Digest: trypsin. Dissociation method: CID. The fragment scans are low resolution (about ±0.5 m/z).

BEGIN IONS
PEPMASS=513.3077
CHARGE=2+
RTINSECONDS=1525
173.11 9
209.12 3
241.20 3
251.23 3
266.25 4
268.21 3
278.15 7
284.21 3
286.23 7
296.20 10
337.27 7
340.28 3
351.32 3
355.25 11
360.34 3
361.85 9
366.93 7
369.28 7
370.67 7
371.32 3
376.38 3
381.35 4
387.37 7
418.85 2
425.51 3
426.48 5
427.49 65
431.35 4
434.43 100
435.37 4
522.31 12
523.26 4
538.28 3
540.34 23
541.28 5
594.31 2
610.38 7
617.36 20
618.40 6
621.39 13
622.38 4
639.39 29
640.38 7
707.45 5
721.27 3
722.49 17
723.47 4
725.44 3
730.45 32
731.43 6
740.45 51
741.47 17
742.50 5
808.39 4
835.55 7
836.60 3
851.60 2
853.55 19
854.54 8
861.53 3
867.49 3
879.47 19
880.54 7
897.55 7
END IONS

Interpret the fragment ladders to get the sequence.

Precursor m/z 513.3077 at 2+ works out to 1024.601 Da neutral mass.

The y series goes from the C-terminus, and its starting value is water plus a proton (19.018):
y2 284.21: +265.19 = a mass that would fit H + K/Q
y3 355.25: +71.04 = A
y4 540.34: +185.09 = K(+57.02)
y5 639.39: +99.05 = V
y6 740.45: +101.06 = T
y7 853.55: +113.10 = L/I
Delta (MH+ - last y): 172.06 = a mass that would fit A + T, or D + G

b ladder as read from the N-terminus, with a proton (1.007) as the base:
b2 173.11: +172.10 = a mass that would fit A + T, or D + G
b3 286.23: +113.12 = L/I
b4 387.37: +101.14 = T
b ion 742.50: +355.13 = an unresolved gap
b ion 879.47: +136.97 = H
Remainder from the last b ion to MH+ minus water: 128.13 = K/Q

These steps get as far as (172.10 Da)LTVK(+57.02)AH(K/Q), leaving the gaps open. Read L as L or I.

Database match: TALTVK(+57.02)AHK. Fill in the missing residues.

TA accounts for the 172.10 gap (calc. 172.085).
Its calculated mass is 1024.603 Da, and the precursor gives 1024.601.

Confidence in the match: probable
Marked peaks:
173.11 b(2)
266.25 y(2)-H2O
268.21 b(3)-H2O
284.21 y(2)
286.23 b(3)
337.27 y(3)-H2O
355.25 y(3)
361.85 y(6)-H2O++
369.28 b(4)-H2O
387.37 b(4)
427.49 y(7)++
522.31 y(4)-H2O
540.34 y(4)
541.28 y(4) M+1
621.39 y(5)-H2O
639.39 y(5)
640.38 y(5) M+1
722.49 y(6)-H2O
725.44 b(7)-NH3
740.45 y(6)
741.47 y(6) M+1
742.50 b(7)
835.55 y(7)-H2O
853.55 y(7)
854.54 y(7) M+1
861.53 b(8)-H2O
879.47 b(8)
880.54 b(8) M+1